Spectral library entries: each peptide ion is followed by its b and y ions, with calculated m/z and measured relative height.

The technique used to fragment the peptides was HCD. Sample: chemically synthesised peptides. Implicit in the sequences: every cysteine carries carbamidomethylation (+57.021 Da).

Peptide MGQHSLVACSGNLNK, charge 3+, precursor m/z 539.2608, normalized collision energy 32
147.113 = 120 y1, 261.156 = 340 y2, 271.113 = 20 b5++, 316.672 = 40 y6++,
317.128 = 20 b3, 327.655 = 50 b6++, 374.240 = 150 y3, 377.189 = 80 b7++,
396.687 = 210 y7++, 412.708 = 40 b8++, 432.206 = 30 y8++, 454.187 = 80 b4,
481.740 = 20 y9++, 488.283 = 90 y4, 492.723 = 10 b9++, 541.219 = 170 b5,
545.304 = 420 y5, 632.336 = 999 y6, 650.327 = 40 y12++, 654.303 = 579 b6,
742.867 = 40 y14++, 753.371 = 460 b7, 792.367 = 619 y7, 824.408 = 320 b8,
863.404 = 589 y8, 962.472 = 70 y9, 984.439 = 30 b9, 1075.556 = 10 y10,
1162.589 = 10 y11

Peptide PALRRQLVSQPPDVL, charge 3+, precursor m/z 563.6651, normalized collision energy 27
132.102 = 210 y1, 231.170 = 60 y2, 511.317 = 20 b9++, 540.303 = 40 y5,
575.346 = 490 b10++, 623.873 = 20 b11++, 729.912 = 999 b13++, 779.447 = 330 b14++

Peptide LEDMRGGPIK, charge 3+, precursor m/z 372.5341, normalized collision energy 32
147.113 = 999 y1, 243.134 = 130 b2, 260.197 = 50 y2, 314.200 = 20 y6++,
357.250 = 30 y3, 358.161 = 70 b3, 379.721 = 539 y7++, 414.271 = 20 y4,
437.234 = 220 y8++, 471.293 = 70 y5, 501.755 = 300 y9++, 627.394 = 20 y6,
758.434 = 40 y7, 759.345 = 110 b7, 856.398 = 180 b8, 873.461 = 40 y8

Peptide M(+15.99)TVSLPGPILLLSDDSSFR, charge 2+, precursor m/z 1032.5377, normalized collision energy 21
175.119 = 31 y1, 249.090 = 114 b2, 348.159 = 187 b3, 435.191 = 83 b4,
496.251 = 21 y4, 548.275 = 146 b5, 611.278 = 21 y5, 726.305 = 21 y6,
758.904 = 239 y14++, 813.337 = 62 y7, 815.446 = 52 y15++, 908.496 = 21 y17++,
912.486 = 21 b9, 926.421 = 62 y8, 1025.570 = 31 b10, 1039.505 = 42 y9,
1138.654 = 31 b11, 1152.589 = 52 y10, 1251.738 = 21 b12, 1362.726 = 62 y12,
1419.748 = 42 y13, 1516.801 = 999 y14, 1629.885 = 21 y15, 1716.917 = 83 y16

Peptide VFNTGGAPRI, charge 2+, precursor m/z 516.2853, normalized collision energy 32
247.144 = 260 b2, 336.195 = 20 y7++, 361.187 = 70 b3, 385.256 = 140 y3,
456.293 = 50 y4, 462.235 = 20 b4, 513.314 = 210 y5, 570.336 = 689 y6,
671.383 = 500 y7, 785.426 = 999 y8, 932.495 = 160 y9

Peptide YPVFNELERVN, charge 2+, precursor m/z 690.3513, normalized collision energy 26
261.123 = 430 b2, 360.192 = 300 b3, 507.260 = 90 b4, 608.820 = 999 y10++,
624.325 = 140 b10++, 630.357 = 150 y5, 759.400 = 150 y6, 873.442 = 559 y7,
1020.511 = 989 y8, 1119.579 = 569 y9, 1216.632 = 170 y10

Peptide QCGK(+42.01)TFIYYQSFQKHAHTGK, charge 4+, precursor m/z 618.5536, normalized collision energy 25
147.113 = 40 y1, 346.118 = 30 b3, 382.673 = 50 b6++, 439.215 = 40 b7++,
442.241 = 30 y4, 477.909 = 100 y12+++, 532.264 = 210 y13+++, 569.958 = 100 y14+++,
570.799 = 80 y10++, 617.271 = 80 b5, 634.828 = 190 y11++, 652.664 = 90 y16+++,
716.360 = 569 y12++, 728.373 = 100 y18+++, 764.340 = 200 b6, 797.892 = 999 y13++,
854.434 = 370 y14++, 877.424 = 120 b7, 906.490 = 120 y8, 927.968 = 90 y15++,
978.492 = 40 y16++

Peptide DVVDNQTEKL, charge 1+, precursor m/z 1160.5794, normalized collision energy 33
215.103 = 999 b2, 260.197 = 759 y2, 314.171 = 500 b3, 389.239 = 270 y3,
429.198 = 470 b4, 490.287 = 679 y4, 543.241 = 649 b5, 618.346 = 290 y5,
671.299 = 779 b6, 732.389 = 779 y6, 772.347 = 400 b7, 847.416 = 480 y7,
901.390 = 230 b8, 946.484 = 200 y8, 1029.485 = 180 b9, 1045.552 = 300 y9

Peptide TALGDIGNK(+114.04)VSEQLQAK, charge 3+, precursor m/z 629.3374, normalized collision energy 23
147.113 = 90 y1, 173.092 = 370 b2, 218.150 = 60 y2, 286.176 = 70 b3,
343.198 = 30 b4, 346.208 = 30 y3, 402.217 = 40 y7++, 451.751 = 20 y8++,
458.225 = 50 b5, 459.293 = 30 y4, 492.759 = 40 b9++, 542.293 = 50 b10++,
571.309 = 50 b6, 572.820 = 30 y9++, 587.351 = 30 y5, 650.331 = 30 b12++,
658.352 = 140 y11++, 714.360 = 20 b13++, 714.894 = 120 y12++, 716.394 = 50 y6,
800.918 = 579 y14++, 803.426 = 290 y7, 857.460 = 999 y15++, 870.450 = 40 b16++,
892.979 = 40 y16++, 902.494 = 110 y8, 984.511 = 20 b9, 1144.632 = 20 y9

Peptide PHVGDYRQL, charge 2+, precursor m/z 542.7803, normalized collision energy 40
132.102 = 30 y1, 235.119 = 999 b2, 260.160 = 30 y2, 334.187 = 60 b3,
416.262 = 30 y3, 494.254 = 100 y8++, 506.236 = 20 b5, 579.325 = 929 y4,
694.352 = 30 y5, 751.373 = 450 y6, 850.442 = 559 y7, 987.501 = 90 y8

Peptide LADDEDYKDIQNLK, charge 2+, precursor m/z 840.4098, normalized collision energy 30
147.113 = 529 y1, 185.128 = 509 b2, 260.197 = 370 y2, 300.155 = 330 b3,
374.240 = 549 y3, 415.182 = 350 b4, 502.298 = 380 y4, 511.287 = 170 y8++,
533.222 = 30 b9++, 544.225 = 160 b5, 568.801 = 110 y9++, 615.382 = 509 y5,
633.322 = 330 y10++, 653.794 = 50 b11++, 659.252 = 350 b6, 690.836 = 689 y11++,
710.815 = 190 b12++, 730.409 = 779 y6, 748.349 = 999 y12++, 783.868 = 929 y13++,
822.315 = 140 b7, 858.504 = 679 y7, 950.410 = 50 b8, 1021.568 = 749 y8,
1065.437 = 430 b9, 1136.595 = 609 y9, 1178.521 = 250 b10, 1265.637 = 230 y10,
1306.580 = 190 b11, 1380.664 = 170 y11, 1420.623 = 180 b12, 1495.691 = 330 y12,
1533.707 = 80 b13, 1566.728 = 40 y13

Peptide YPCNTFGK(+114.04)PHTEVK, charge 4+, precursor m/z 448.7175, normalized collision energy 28
147.113 = 130 y1, 246.181 = 220 y2, 261.123 = 60 b2, 337.186 = 20 y8+++,
355.695 = 210 y6++, 375.224 = 30 y3, 386.208 = 40 y9+++, 421.154 = 100 b3,
476.271 = 130 y4, 476.764 = 150 y7++, 505.275 = 809 y8++, 511.249 = 20 y12+++,
535.197 = 190 b4, 543.600 = 310 y13+++, 578.809 = 330 y9++, 613.330 = 70 y5,
629.333 = 40 y10++, 636.245 = 400 b5, 686.354 = 40 y11++, 710.383 = 999 y6,
766.370 = 50 y12++, 952.521 = 20 y7, 1009.543 = 30 y8